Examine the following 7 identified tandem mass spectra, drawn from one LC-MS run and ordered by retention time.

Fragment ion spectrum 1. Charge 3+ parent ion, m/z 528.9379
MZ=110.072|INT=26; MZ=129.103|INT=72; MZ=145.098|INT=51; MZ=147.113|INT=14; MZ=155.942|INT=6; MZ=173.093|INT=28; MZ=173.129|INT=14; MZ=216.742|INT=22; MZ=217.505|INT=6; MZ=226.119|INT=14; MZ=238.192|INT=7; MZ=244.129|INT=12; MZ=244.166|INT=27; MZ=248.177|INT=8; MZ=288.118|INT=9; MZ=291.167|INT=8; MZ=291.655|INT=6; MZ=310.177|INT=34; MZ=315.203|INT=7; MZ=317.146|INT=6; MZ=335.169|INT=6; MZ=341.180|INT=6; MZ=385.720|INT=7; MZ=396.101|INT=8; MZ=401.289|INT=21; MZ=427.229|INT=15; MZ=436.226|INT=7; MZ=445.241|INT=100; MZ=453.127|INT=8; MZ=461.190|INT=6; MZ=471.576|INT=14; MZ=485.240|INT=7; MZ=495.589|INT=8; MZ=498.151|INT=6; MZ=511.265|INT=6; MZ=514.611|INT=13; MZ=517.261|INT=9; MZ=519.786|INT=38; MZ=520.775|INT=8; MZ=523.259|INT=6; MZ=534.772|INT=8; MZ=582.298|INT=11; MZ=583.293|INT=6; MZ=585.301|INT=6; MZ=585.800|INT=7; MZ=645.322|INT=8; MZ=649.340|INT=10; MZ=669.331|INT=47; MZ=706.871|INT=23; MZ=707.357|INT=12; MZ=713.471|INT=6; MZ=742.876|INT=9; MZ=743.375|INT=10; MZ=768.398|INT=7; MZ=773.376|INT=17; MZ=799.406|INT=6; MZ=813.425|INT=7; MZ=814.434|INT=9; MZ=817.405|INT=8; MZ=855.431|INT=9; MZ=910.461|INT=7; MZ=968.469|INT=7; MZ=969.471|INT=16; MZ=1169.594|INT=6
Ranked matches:
1) ETLHLFNNVEPSGK, high
PTMs: none | Formula: C70H109N19O23 | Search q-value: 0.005 | Protein's organism: Mus musculus
Fragment assignments:
y1-H2O	129.103
y12-NH3^2+	669.331
imm. H	110.072
b8	969.471
y1	147.113
b7	855.431
y5	517.261
y3	291.167
b9^2+	534.772
b8^2+	485.240
parent-NH3^3+	523.259

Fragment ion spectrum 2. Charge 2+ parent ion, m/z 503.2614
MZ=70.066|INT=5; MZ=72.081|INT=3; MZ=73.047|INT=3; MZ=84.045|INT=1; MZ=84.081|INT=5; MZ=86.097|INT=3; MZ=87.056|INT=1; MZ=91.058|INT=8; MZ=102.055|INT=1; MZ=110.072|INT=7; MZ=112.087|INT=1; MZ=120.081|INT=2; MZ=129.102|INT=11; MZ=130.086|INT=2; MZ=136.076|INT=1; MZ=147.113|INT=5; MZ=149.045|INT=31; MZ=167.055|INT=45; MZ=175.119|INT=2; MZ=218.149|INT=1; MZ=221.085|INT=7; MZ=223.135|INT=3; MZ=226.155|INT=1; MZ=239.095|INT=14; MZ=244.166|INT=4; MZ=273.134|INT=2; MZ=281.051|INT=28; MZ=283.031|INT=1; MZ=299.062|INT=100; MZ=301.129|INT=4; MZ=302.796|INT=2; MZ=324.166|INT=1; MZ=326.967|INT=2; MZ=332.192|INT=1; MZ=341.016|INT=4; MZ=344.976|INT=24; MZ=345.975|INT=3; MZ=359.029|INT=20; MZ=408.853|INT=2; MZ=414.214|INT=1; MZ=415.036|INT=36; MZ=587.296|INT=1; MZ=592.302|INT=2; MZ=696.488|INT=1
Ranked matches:
1) HYIPYNAK, high
PTMs: none | Formula: C48H68N12O12 | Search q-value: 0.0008 | Protein's organism: Mus musculus
Fragment assignments:
y1-H2O	129.102
imm. H	110.072
imm. K-NH3	84.081
y1	147.113
imm. P	70.066
b2	301.129
imm. L/I	86.097
y1-NH3	130.086
y5	592.302
a2	273.134
b3	414.214
y2	218.149
imm. Y	136.076
y3	332.192
imm. N	87.056

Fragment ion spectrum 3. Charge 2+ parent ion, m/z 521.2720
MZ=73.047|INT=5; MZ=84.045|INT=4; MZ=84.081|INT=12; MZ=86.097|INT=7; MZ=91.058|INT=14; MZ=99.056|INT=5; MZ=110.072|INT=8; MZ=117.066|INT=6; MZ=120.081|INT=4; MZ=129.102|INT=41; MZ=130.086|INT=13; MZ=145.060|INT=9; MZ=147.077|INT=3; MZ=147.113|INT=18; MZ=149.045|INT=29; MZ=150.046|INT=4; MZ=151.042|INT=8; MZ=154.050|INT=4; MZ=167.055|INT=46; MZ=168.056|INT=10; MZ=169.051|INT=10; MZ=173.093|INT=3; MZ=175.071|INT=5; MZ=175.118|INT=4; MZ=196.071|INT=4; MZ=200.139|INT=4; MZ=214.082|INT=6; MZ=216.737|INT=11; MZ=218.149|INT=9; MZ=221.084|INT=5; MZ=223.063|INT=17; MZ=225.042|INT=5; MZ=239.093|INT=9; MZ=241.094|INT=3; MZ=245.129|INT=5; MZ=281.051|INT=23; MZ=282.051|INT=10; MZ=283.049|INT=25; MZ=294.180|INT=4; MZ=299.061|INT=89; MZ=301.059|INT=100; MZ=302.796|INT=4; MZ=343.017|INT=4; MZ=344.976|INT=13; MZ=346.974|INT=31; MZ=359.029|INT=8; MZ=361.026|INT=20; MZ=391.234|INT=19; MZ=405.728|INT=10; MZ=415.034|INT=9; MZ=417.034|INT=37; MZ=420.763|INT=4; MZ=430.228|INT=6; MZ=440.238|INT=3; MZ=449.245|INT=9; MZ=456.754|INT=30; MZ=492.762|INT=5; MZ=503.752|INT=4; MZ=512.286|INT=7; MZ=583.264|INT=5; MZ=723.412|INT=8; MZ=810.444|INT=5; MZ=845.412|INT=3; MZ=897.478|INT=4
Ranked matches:
1) GSSSGFKPFK, high
PTMs: none | Formula: C48H72N12O14 | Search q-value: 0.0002 | Protein's organism: Mus musculus
Fragment assignments:
y1-H2O	129.102
y3	391.234
y1	147.113
y1-NH3	130.086
imm. K-NH3	84.081
y7^2+	405.728
y8^2+	449.245
b2	145.060
y6	723.412
a2	117.066
b3-H2O	214.082
y7	810.444
y9^2+	492.762
y2	294.180
y8	897.478
imm. F	120.081
y8-H2O^2+	440.238

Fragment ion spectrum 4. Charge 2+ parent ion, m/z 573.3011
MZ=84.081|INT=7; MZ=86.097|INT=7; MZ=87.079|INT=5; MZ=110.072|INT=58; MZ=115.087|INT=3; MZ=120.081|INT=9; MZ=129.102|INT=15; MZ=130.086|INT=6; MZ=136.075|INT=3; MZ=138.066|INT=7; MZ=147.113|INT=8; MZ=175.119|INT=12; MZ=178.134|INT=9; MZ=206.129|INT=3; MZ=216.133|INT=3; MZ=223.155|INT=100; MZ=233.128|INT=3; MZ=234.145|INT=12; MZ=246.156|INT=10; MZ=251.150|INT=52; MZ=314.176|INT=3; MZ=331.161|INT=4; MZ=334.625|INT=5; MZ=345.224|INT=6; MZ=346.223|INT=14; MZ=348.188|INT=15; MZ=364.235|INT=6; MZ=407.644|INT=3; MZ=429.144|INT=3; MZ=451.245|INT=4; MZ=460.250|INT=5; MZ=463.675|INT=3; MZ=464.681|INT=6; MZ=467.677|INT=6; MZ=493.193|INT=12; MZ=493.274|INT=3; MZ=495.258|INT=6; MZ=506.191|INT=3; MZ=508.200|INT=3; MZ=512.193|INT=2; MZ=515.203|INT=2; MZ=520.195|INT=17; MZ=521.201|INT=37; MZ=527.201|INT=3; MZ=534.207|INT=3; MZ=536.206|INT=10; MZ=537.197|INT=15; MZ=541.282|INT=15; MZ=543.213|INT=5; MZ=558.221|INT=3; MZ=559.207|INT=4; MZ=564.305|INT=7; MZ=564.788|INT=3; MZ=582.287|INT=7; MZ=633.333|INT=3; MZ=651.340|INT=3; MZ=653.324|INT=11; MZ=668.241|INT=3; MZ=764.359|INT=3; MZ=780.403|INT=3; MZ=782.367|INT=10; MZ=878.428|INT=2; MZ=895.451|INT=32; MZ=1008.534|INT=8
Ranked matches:
1) SFLFSSRSSK, high
PTMs: none | Formula: C51H80N14O16 | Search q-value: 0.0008 | Protein's organism: Mus musculus
Fragment assignments:
b3	348.188
y1-H2O	129.102
y2	234.145
imm. F	120.081
y1	147.113
imm. K-NH3	84.081
y5	564.305
b5	582.287
imm. L/I	86.097
b4	495.258
y1-NH3	130.086
y4-NH3	460.250
y6-H2O	633.333
parent-NH3^2+	564.788
y2-H2O	216.133
y6	651.340
y7-H2O	780.403

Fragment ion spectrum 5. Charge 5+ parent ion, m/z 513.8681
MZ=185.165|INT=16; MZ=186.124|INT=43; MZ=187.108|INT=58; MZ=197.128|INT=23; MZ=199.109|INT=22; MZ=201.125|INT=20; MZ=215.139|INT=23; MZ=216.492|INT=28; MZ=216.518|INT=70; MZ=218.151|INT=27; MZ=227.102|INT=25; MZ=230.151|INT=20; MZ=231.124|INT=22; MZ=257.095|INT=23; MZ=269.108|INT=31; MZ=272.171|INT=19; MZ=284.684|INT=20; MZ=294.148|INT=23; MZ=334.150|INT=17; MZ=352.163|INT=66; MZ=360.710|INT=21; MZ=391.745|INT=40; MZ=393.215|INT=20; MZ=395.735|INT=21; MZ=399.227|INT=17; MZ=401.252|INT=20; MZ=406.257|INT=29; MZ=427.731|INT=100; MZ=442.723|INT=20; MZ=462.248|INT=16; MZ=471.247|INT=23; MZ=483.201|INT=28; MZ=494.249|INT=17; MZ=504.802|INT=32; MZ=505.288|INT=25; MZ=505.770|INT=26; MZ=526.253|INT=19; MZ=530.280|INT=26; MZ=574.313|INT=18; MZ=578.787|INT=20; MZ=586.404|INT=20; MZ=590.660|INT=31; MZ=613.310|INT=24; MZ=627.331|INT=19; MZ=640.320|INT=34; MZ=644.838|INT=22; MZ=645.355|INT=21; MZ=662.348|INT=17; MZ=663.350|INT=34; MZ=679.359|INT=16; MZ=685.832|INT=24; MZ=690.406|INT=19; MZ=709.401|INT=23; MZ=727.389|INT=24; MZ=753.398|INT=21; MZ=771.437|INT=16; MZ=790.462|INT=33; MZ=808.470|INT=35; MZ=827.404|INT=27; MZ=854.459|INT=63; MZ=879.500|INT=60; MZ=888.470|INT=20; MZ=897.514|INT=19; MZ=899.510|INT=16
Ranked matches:
1) DVHMPKHPELADKNVPNLHVM[Oxidation]K, high
PTMs: oxidation on M21 | Formula: C112H181N33O32S2 | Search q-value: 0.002
Fragment assignments:
y7^2+	427.731
b3	352.163
y7	854.459
a2	187.108
y7-CH4SO	790.462
b4	483.201
b7-H2O	827.404
y4	530.280
b12^2+	685.832
y2	294.148
y7-CH4SO^2+	395.735
y2-CH4SO	230.151
y3	393.215
internal PELAD	526.253
y15^3+	574.313
y10^3+	399.227
b3-H2O	334.150
b18^3+	679.359
internal PNLH	462.248

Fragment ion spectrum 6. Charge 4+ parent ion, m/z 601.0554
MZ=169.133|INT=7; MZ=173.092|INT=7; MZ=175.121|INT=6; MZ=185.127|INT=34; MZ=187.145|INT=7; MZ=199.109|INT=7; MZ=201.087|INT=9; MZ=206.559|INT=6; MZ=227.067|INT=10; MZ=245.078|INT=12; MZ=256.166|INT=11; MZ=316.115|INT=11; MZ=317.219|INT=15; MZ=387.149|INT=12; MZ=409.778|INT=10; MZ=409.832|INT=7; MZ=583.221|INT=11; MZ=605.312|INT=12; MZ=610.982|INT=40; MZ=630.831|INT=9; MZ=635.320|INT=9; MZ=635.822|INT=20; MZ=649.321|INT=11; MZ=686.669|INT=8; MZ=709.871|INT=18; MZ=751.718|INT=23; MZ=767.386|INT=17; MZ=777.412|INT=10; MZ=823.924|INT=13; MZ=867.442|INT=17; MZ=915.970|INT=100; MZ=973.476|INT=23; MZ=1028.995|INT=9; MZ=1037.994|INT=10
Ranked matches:
1) AIAAEDPSLDFRNNPTKEDLGK, high
PTMs: none | Formula: C103H165N29O37 | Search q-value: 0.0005 | Protein's organism: Mus musculus
Fragment assignments:
y16^2+	915.970
y16^3+	610.982
b2	185.127
y17^2+	973.476
y12^2+	709.871
y13^2+	767.386
y15^2+	867.442
y3	317.219
y14^2+	823.924
internal ED	245.078
internal AAED	387.149
b3	256.166
internal AED	316.115
y17^3+	649.321
internal ED-H2O	227.067
y18^2+	1037.994
y18-H2O^2+	1028.995
internal AE	201.087
b12-NH3^2+	635.320
internal AE-CO	173.092

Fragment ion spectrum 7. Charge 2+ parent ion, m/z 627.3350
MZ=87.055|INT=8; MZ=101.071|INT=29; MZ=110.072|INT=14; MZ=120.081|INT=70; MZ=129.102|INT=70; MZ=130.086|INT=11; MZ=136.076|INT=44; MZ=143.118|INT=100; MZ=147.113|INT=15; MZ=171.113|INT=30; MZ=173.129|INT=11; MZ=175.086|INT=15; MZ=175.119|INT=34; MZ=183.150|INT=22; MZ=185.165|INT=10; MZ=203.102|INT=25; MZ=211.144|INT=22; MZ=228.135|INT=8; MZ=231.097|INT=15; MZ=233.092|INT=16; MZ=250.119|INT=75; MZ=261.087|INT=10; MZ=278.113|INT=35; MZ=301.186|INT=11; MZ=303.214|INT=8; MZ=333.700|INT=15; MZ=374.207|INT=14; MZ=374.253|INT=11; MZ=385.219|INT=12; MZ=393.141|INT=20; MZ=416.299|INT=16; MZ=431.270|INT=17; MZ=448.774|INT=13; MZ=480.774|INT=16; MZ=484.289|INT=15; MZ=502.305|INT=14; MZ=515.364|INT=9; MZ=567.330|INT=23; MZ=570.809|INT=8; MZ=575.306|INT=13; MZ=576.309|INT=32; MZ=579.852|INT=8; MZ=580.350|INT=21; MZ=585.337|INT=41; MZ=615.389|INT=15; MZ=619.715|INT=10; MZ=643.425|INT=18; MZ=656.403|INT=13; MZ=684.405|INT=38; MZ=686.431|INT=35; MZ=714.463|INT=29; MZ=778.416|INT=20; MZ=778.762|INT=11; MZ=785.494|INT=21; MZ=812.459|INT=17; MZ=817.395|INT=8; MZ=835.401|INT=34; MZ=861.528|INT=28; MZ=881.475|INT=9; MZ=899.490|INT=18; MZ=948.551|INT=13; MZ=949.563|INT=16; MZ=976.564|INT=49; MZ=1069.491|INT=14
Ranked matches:
1) NYDFAQVLKR, very high
PTMs: none | Formula: C57H88N16O16 | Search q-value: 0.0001 | Protein's organism: Mus musculus
Fragment assignments:
a2	250.119
imm. F	120.081
y8	976.564
imm. Y	136.076
b2	278.113
y1	175.119
y6	714.463
imm. Q	101.071
y7	861.528
b3	393.141
y5	643.425
y7^2+	431.270
y3	416.299
b2-NH3	261.087
y4	515.364
y2	303.214
a1	87.055

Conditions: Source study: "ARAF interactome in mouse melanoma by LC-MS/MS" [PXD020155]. Sample species: Mus musculus. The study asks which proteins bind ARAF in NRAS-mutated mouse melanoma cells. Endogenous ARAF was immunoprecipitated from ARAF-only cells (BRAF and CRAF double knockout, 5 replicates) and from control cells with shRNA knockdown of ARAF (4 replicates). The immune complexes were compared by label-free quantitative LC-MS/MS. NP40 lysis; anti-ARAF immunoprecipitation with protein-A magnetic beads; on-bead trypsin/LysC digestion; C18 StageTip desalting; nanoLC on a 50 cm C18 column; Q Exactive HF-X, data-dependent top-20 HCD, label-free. The sample: strain: NRAS-mutated mouse melanoma cells; material: cultured melanoma cells; medium: HAM F-12 with 10% fetal bovine serum; extract: anti-ARAF immunoprecipitation, on-bead tryptic digest. Proteolysis: trypsin. Measured on Q Exactive HF-X (HCD).